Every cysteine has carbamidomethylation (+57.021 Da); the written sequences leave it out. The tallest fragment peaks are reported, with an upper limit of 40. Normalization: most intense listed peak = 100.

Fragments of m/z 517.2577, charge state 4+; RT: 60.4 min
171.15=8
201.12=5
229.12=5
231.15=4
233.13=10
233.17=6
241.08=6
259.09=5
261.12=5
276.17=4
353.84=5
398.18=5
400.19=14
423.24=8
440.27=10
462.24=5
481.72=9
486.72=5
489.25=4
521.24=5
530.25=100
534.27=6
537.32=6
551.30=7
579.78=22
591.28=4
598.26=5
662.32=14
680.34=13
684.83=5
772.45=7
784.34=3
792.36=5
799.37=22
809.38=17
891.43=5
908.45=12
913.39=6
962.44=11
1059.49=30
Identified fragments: {"201.12": "int EV-28", "229.12": "int EV", "233.13": "int PY-28", "241.08": "int EE-18", "259.09": "int EE", "261.12": "int PY", "276.17": "b2", "353.84": "y8(3+)", "398.18": "int PYH", "400.19": "y6(2+)", "423.24": "b3", "462.24": "y3", "481.72": "y7(2+)", "521.24": "y8-18(2+)", "530.25": "y8(2+)", "534.27": "b4-17", "551.30": "b4", "579.78": "y9(2+)", "591.28": "y4", "598.26": "int PYHAE", "662.32": "y5", "680.34": "b5", "684.83": "y11-18(2+)", "784.34": "int PYHAEW", "792.36": "b6-17", "799.37": "y6", "809.38": "b6", "891.43": "b7-17", "908.45": "b7", "962.44": "y7", "1059.49": "y8"}
Putative peptide: KFFQEEVVPYHAEWEK
ID confidence: almost certain
Other possibilities: nothing close
Formula: C99H136N22O27; Monoisotopic mass: 2064.9945 Da; Error: +3.5 ppm; Matched intensity: 87%; Cleavages seen: 12 of 15; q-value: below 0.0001; Source protein: Long-chain specific acyl-CoA dehydrogenase, mitochondrial (Acadl, A0A061IJV6); Position in protein: 66-81; Measured neutral mass: 2065.002 Da; Order taken from the database: K1-F2, W14-K16

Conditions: The sample was obtained from Cricetulus griseus. Conditions of this sample: strain: CHO-K1GS (non-antibody producing); material: cell pellet; medium: CD FortiCHO with 4 mM L-glutamine; treatment: cycloheximide before harvest; dose: 100 µg/ml for 5 min; time: 96 h (exponential phase). The proteins were cleaved with trypsin. Fragmentation by HCD; spectra measured on Orbitrap Eclipse.